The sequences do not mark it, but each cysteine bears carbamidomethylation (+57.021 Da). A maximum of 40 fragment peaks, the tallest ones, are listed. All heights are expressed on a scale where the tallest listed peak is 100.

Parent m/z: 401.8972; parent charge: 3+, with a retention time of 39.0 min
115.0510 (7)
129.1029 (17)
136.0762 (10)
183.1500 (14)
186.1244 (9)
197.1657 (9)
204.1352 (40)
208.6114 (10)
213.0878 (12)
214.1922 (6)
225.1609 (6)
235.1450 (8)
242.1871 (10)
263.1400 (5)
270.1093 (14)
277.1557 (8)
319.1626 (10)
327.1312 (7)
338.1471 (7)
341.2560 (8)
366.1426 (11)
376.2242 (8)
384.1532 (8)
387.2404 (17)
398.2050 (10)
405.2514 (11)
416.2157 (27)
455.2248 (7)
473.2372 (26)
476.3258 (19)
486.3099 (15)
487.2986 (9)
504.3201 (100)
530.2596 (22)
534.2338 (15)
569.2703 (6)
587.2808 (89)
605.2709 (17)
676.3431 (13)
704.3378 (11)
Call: KLYVIGGGPN(+0.98)GK 99%
Molecular formula: C55H90N14O16 | Monoisotopic mass: 1202.6659 Da | Error: +3.2 ppm | Explained intensity: 81% | Protein's organism: Homo sapiens | Observed mass: 1202.670 Da
Annotation: 115.0510 -> int. GG | 129.1029 -> y(1)-H2O | 136.0762 -> immonium Y | 186.1244 -> y(2)-H2O | 204.1352 -> y(2) | 208.6114 -> y(4)^2+ | 213.0878 -> int. PN(+0.98) | 214.1922 -> a(2) | 225.1609 -> b(2)-NH3 | 235.1450 -> int. YV-CO | 242.1871 -> b(2) | 263.1400 -> int. YV | 270.1093 -> int. GPN(+0.98) | 277.1557 -> int. LY | 319.1626 -> y(3) | 327.1312 -> int. GGPN(+0.98) | 376.2242 -> int. LYV | 387.2404 -> b(3)-H2O | 398.2050 -> y(4)-H2O | 405.2514 -> b(3) | 416.2157 -> y(4) | 473.2372 -> y(5) | 476.3258 -> a(4) | 486.3099 -> b(4)-H2O | 487.2986 -> b(4)-NH3 | 504.3201 -> b(4) | 530.2596 -> y(6) | 587.2808 -> y(7)

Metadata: The sample was taken from Homo sapiens. Digestion protease: trypsin. These are HCD spectra.